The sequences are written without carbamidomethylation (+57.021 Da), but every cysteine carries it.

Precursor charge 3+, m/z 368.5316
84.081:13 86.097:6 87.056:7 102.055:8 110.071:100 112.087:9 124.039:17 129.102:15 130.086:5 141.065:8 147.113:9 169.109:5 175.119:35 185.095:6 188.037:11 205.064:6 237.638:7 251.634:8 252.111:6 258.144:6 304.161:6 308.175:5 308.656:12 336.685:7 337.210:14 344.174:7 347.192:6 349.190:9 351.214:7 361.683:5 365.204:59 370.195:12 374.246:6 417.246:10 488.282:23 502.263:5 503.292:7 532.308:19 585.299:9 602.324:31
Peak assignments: 175.12 y1 +R; 304.16 y2 +E; 417.25 y3 +L; 488.28 y4 +A; 602.32 y5 +N; 370.20 y6++ +H; 365.20 b3 +RAH; 502.26 b4 +H; 251.63 b4++; 308.66 b5++ +N; 344.17 b6++ +A; 585.30 y5-NH3; 361.68 y6-NH3++; 347.19 b3-H2O; 337.21 a3; 252.11 int. HN; 86.10 imm. L/I; 87.06 imm. N; 102.06 imm. E; 110.07 imm. H; 112.09 imm. R-NH3
Candidate: RAHHNALER
Assignment confidence: very high, 99%
PTMs: none
Precursor error: -1.3 ppm
Matched intensity: 69%

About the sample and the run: The sample was sourced from Homo sapiens. Sample details: material: high-grade serous ovarian tumour tissue; clinical group: high-grade serous ovarian cancer. Enzymatic digestion was performed using trypsin. Fragmentation = HCD.